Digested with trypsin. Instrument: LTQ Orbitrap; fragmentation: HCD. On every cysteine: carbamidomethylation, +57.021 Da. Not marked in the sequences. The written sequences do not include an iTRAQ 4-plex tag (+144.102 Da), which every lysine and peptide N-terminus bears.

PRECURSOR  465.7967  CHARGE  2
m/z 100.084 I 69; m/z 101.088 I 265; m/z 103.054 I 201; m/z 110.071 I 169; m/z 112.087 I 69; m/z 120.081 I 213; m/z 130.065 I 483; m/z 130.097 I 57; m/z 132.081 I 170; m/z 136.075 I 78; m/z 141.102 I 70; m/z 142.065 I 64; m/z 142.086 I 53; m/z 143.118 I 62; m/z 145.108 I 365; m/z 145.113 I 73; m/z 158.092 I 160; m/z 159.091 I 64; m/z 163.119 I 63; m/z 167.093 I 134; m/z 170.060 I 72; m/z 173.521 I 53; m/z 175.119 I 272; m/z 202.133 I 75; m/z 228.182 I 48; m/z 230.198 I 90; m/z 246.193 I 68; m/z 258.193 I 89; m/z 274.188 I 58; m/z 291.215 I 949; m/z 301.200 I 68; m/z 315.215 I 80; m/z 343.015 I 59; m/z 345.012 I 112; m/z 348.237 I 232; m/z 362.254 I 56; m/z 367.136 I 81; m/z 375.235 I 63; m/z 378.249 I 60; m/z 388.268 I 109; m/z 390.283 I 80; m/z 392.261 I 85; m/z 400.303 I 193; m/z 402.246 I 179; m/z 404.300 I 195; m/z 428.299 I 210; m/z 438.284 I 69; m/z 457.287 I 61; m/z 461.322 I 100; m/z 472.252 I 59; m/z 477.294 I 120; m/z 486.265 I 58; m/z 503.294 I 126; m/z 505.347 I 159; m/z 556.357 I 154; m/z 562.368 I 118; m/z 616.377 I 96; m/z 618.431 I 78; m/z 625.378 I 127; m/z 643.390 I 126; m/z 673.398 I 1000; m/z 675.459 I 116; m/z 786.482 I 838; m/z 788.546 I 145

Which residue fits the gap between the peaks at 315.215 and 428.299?
The gap equals 113.084 and corresponds to leucine or isoleucine (L/I), which has a residue mass of 113.084.

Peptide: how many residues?
The peptide has 7 residues.

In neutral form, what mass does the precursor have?
Neutral mass: 929.579 Da; formula: (m/z − 1.00728) × 2.

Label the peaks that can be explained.
y1 (175.119) | y3 (375.235) | y4 (503.294) | y5 (616.377) | y6 (673.398) | b1 (258.193) | b2 (315.215) | b3 (428.299) | b4 (556.357) | b5 (643.390) | y1-17 (158.092) | y4-17 (486.265) | b5-18 (625.378) | a1 (230.198) | a3 (400.303) | precursor-17^2 (457.287) | immonium R-17 (112.087) | cleaved tag (145.108)

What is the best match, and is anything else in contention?
LGLQSLR [99%]

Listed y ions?
y1, y3, y4, y5 and y6.

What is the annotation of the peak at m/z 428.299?
m/z 428.299, ion b3, the first 3 residues (LGL), charge 1+.

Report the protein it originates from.
ADP-ribosylation factor 4 (ARF4, P18085), residues 143 to 149.

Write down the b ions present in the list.
b1, b2, b3, b4 and b5.